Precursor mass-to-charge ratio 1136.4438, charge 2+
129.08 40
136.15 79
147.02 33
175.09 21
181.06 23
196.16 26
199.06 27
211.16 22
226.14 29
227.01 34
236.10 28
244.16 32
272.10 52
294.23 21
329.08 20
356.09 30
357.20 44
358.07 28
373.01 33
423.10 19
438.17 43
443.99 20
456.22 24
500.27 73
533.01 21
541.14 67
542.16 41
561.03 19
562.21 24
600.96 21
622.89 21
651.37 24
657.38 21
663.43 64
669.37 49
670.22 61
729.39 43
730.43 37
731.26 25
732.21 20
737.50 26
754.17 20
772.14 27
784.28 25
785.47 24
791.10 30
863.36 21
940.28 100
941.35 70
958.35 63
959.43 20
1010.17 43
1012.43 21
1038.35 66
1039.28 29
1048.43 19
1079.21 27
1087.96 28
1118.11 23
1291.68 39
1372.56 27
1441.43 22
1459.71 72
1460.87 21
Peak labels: y1 (147.02); y3 (357.20); y5 (541.14); y6 (669.37); y7 (784.28); y9 (1012.43); b2 (244.16); b3 (373.01); y1-H2O (129.08); y6-H2O (651.37); b2-H2O (226.14); b2-NH3 (227.01); b3-NH3 (356.09); b16(2+) or b17-H3PO4(2+) (958.35)
Assignment: QDEMDES(ph)DDDLDDKPSPIK
Probability correct: 99%
Alternatives: n/a
Modified residues: phosphorylation on S7 | Formula: C88H139N22O44PS | Theoretical neutral mass: 2270.8774 Da | Mass error: -1.9 ppm | From protein: Arf-GAP with SH3 domain, ANK repeat and PH domain-containing protein 1 (Asap1, Q9QWY8) | Species: Mus musculus | Observed mass: 2270.873 Da

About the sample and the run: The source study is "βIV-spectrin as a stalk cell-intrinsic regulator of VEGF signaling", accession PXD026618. The sample was obtained from Mus musculus. Sample details: material: endothelial cells; extract: phosphopeptide enrichment, TiO2. Measured on Orbitrap Fusion Lumos. Fragment m/z values are accurate only to about 0.5.